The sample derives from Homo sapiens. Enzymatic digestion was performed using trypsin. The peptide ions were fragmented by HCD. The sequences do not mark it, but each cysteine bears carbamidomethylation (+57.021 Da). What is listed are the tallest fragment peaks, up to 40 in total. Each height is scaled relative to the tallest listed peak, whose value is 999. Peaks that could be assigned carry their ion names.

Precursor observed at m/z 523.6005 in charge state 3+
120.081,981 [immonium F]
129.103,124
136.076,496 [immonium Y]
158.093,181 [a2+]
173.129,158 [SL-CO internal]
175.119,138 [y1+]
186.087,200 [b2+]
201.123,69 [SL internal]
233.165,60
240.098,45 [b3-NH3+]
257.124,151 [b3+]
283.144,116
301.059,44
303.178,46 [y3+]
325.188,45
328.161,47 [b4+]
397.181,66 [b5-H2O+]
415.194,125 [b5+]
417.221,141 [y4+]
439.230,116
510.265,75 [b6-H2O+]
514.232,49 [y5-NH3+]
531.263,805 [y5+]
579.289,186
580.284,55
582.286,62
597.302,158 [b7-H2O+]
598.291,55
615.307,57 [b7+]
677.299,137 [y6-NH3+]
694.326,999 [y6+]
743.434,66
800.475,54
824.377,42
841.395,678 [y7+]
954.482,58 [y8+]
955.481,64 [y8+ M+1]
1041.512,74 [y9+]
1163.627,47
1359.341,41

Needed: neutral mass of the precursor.
1567.780 Da; that is (m/z − 1.00728) times 3.

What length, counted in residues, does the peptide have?
Peptide length = 15 residues.

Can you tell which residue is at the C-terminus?
Arginine (R).

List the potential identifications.
1. NAAASLSLFYNNGAR | 99%

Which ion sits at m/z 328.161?
You are looking at b4+ at m/z 328.161, which corresponds to the first 4 residues (NAAA), charge 1+.

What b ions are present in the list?
b2, b3, b4, b5 and b7.

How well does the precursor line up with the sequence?
Theoretical m/z = 523.5987, thus error = +3.4 ppm.

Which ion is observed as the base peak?
Ion: y6+. m/z: 694.326. Corresponds to the last 6 residues (YNNGAR), charge 1+.